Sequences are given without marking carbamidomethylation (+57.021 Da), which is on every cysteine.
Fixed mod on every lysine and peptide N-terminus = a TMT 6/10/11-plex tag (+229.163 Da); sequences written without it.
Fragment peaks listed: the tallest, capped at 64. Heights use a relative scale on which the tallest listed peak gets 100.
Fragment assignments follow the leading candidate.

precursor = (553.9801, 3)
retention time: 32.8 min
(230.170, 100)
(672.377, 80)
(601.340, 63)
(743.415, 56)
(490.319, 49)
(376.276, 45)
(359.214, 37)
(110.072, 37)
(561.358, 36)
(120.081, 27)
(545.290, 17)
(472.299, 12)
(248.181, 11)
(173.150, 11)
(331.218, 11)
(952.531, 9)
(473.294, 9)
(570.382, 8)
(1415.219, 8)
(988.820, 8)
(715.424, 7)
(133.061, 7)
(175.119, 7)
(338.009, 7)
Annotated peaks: 376.276 = y1 +K, 490.319 = y2 +N, 561.358 = y3 +A, 359.214 = b1 +E, 472.299 = b2 +L, 601.340 = b3 +E, 672.377 = b4 +A, 743.415 = b5 +A, 473.294 = y2-NH3, 331.218 = a1, 715.424 = a5, 230.170 = whole tag
Suggested sequence: ELEAAIDQANK [99%]
PTMs: only the fixed ones
Calculated mass: 1658.9245 Da
Intensity explained: 76%
Protein match: Myosin-9 isoform X1 (myh9b, A0AC58J082)
Taxon: Danio rerio
Neutral mass: 1658.918 Da
Order taken from the database: I6-Q8

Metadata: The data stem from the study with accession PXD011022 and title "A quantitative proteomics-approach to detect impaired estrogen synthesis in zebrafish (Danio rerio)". Taxonomy: Danio rerio. Sample conditions: material: liver; time: 21 days exposure. Enzyme: trypsin. Run on Q Exactive.